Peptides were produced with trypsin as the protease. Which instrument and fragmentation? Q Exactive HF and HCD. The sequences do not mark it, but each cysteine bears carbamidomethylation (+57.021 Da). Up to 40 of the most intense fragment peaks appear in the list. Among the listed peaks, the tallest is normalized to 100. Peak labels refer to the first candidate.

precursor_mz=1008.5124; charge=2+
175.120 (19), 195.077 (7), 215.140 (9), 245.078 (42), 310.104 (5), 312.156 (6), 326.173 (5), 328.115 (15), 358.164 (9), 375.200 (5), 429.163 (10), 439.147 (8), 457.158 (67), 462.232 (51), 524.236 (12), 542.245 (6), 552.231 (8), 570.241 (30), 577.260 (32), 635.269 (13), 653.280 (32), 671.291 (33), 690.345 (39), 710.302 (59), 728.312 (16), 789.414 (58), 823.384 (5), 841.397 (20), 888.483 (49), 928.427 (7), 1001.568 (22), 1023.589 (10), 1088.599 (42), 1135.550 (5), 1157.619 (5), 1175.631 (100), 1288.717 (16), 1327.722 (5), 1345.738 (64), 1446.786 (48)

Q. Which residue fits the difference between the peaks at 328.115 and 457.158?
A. The peaks are 129.043 apart, matching glutamate (E) with residue mass 129.043.

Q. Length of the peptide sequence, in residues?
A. 19 residues long.

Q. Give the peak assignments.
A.
175.12	y1 +R
375.20	y3 +AE
462.23	y4 +S
577.26	y5 +D
690.35	y6 +L
789.41	y7 +V
888.48	y8 +V
1001.57	y9 +L
1088.60	y10 +S
1175.63	y11 +S
1288.72	y12 +L
1345.74	y13 +G
1446.79	y14 +T
328.12	b3 +(-17.03)-QTD
457.16	b4 +E
570.24	b5 +L
671.29	b6 +T
728.31	b7 +G
841.40	b8 +L
928.43	b9 +S
1157.62	y11-H2O
1327.72	y13-H2O
195.08	b2-H2O
310.10	b3-H2O
439.15	b4-H2O
552.23	b5-H2O
653.28	b6-H2O
710.30	b7-H2O
823.38	b8-H2O
429.16	a4
542.25	a5
215.14	LT internal
245.08	DE internal
358.16	DEL internal

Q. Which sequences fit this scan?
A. (-17.03)-QTDELTGLSSLVVLDSAER
Match confidence: firm, 99%

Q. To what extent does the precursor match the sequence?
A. We calculate m/z 1008.5102, so the error is +2.2 ppm.

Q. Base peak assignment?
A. At m/z 1175.631 the ion is y11, which denotes the last 11 residues (SSLVVLDSAER), charge 1+.

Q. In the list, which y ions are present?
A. y1, y3, y4, y5, y6, y7, y8, y9, y10, y11, y12, y13 and y14.